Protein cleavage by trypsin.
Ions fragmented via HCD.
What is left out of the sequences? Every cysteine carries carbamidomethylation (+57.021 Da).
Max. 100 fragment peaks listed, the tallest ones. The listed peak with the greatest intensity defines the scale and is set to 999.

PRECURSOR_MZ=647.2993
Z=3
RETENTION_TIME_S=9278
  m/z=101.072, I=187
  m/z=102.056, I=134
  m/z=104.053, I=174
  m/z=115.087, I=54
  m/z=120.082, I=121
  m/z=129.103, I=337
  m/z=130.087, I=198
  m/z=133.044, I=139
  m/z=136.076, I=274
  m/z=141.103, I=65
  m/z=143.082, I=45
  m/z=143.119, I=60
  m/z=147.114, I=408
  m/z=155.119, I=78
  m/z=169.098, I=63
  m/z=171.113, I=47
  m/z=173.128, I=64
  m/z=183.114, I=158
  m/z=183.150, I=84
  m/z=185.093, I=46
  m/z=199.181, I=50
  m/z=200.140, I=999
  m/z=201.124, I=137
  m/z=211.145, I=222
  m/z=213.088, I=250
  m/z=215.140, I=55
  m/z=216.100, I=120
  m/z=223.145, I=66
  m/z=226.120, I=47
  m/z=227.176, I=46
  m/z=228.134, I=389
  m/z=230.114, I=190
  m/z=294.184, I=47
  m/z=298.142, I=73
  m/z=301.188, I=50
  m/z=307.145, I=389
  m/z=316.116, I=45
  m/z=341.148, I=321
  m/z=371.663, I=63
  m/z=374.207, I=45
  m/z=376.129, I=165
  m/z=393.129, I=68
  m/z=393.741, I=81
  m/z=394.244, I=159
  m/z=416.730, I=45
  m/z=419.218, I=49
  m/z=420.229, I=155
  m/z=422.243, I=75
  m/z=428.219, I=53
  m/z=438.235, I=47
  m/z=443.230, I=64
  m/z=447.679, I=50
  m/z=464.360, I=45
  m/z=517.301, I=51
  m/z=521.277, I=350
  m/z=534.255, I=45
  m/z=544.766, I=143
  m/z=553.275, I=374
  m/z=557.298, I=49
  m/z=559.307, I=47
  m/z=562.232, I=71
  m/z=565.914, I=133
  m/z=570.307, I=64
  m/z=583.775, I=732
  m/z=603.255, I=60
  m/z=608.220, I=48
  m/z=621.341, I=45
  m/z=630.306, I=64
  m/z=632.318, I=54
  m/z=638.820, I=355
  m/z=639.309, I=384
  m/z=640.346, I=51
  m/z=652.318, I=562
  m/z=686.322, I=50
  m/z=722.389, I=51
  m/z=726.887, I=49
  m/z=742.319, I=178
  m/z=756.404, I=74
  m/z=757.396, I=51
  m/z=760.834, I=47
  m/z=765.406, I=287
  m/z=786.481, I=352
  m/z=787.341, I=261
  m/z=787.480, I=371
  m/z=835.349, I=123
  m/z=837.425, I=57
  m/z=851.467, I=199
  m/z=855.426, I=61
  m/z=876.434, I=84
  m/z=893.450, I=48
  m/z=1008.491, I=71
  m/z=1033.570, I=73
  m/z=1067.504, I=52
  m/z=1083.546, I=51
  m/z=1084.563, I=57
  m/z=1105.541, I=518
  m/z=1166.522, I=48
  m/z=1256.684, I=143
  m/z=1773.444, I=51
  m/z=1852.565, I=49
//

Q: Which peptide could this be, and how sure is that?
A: NISQCMTPDQLMTLCK
Match confidence: almost certain
Other contenders: none close

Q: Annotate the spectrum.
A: a2 200.140; y5 652.318; y9 1105.541; y1 147.114; y2 307.145; b2 228.134; y9 2+ 553.275; y4 521.277; y1-H2O 129.103; int(PDQ) 341.148; y6 765.406; y1-NH3 130.087; imm Q 101.072; imm M 104.053; int(SQC) 376.129; y3 420.229; y9-NH3 2+ 544.766; imm C(cam) 133.044; b7 835.349; y7-NH3 876.434; b3-NH3 298.142; y8 1008.491; int(CMT) 393.129; b4 443.230; b5 603.255; int(PDQLMT) 686.322

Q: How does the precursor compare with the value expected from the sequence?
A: Calc. m/z 647.2963, error +4.6 ppm.

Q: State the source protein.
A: HEAT repeat-containing protein 3 (HEATR3, Q7Z4Q2), residues 530 to 545.

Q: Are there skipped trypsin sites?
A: No missed cleavages.

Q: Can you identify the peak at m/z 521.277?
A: m/z 521.277 corresponds to y4, i.e. the last 4 residues (TLCK), charge 1+.